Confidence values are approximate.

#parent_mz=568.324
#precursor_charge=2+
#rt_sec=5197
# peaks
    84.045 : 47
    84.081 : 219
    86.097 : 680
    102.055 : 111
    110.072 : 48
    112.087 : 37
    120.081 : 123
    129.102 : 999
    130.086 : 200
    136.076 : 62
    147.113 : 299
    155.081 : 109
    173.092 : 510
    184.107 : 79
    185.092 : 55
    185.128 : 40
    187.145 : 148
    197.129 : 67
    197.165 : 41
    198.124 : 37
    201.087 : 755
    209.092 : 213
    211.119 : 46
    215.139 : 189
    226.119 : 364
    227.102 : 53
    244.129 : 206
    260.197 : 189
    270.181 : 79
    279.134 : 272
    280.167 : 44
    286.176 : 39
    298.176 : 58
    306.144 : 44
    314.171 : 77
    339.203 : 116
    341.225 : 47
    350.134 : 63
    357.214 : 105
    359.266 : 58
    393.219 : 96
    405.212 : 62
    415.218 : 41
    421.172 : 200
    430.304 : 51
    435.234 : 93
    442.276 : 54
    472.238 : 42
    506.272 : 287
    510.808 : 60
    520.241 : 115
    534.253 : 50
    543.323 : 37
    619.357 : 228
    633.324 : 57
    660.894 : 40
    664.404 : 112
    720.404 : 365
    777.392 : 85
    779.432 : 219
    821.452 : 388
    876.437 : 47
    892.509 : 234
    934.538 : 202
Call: DKLDSFAVIK (confidence 0.99)
Modified residues: none; Theoretical neutral mass: 1134.6285 Da; Explained intensity: 47%; Backbone bonds with an ion: 8 of 9; From protein: Large ribosomal subunit protein uL23B (rpl-23A.2, Q20647); Location: 59-68; Protein's organism: Caenorhabditis elegans; Measured neutral mass: 1134.633 Da; Order not shown by the fragments: S5-F6
Ion assignments: 147.113 is y1; 260.197 is y2; 359.266 is y3; 430.304 is y4; 664.404 is y6; 779.432 is y7; 892.509 is y8; 510.808 is y9++; 244.129 is b2; 357.214 is b3; 472.238 is b4; 129.102 is y1-H2O; 130.086 is y1-NH3; 226.119 is b2-H2O; 227.102 is b2-NH3; 339.203 is b3-H2O; 306.144 is internal-SFA; 350.134 is internal-DSF; 405.212 is internal-SFAV; 421.172 is internal-DSFA; 84.081 is immonium K-NH3; 86.097 is immonium L/I; 120.081 is immonium F

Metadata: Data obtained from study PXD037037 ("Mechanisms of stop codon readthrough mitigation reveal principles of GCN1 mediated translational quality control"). Organisms in this study: Caenorhabditis elegans and Homo sapiens. Proteolysis was carried out with trypsin. Run on Q Exactive HF, fragmented with HCD.